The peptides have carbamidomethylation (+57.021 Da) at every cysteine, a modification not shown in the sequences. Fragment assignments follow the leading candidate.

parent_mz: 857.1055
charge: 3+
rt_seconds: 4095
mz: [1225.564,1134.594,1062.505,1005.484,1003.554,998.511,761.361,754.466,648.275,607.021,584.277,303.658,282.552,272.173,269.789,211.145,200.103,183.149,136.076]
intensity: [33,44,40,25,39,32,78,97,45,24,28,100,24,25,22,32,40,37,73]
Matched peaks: 136.076 (immonium Y), 183.149 (internal PL-CO), 200.103 (internal QA), 211.145 (internal PL), 272.173 (y_2), 584.277 (y_5-CH4SO), 648.275 (y_5), 761.361 (y_6), 998.511 (y_9-CH4SO), 1003.554 (b_9), 1005.484 (y_8), 1062.505 (y_9), 1134.594 (b_10), 1225.564 (y_10)
Sequences that fit:
- KQAQIASLYMPLYGMLLDNM[+15.9949]PR 90%
Modifications: oxidation on M20
Precursor error: +1.7 ppm
Cleavages seen: 8 of 21
Species: Homo sapiens
Residues whose order the peaks leave open: K1-Y9, P11-L12, M15-L16, D18-M20, P21-R22

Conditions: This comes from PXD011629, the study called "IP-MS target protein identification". Recorded for this sample: material: SDS-PAGE gel band of immunoprecipitate; treatment: immunoprecipitation with monoclonal antibody; extract: antibody pull-down, in-gel digest. Digestion of the proteins employed trypsin. Fragmentation: HCD.